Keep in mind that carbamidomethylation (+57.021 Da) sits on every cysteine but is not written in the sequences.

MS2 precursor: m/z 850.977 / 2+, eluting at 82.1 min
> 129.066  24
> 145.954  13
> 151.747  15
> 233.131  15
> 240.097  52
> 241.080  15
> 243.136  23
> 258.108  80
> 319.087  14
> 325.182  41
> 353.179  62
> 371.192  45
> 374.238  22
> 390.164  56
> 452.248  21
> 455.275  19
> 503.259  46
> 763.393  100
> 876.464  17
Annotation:
y3 +INK: 374.238
y6 +PYE: 763.393
y7 +I: 876.464
y8++ +E: 503.259
b2 +EQ: 258.108
b3 +I: 371.192
b2-H2O: 240.097
b2-NH3: 241.080
b3-H2O: 353.179
b4-H2O: 452.248
int. PYE: 390.164
Proposed sequence: EQIVIIEIPYEINK
Estimated probability: 90%
Mods: none; Molecular formula: C79H129N17O24; Cleavages seen: 6 of 13; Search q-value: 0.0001; Species: Streptococcus pneumoniae; Measured neutral mass: 1699.939 Da; Residues whose order the peaks leave open: E1-Q2, V4-I6, P9-E11, I12-K14

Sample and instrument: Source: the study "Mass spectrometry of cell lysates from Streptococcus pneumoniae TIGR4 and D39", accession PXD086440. Organisms in this study: Streptococcus pneumoniae TIGR4 and Streptococcus pneumoniae D39. Sample details: strain: TIGR4; genotype: wild type; material: cell lysate; extract: size-exclusion fractions 4-5, >10 kDa, SDS-PAGE band. enzyme=trypsin. Data were collected on Q Exactive HF.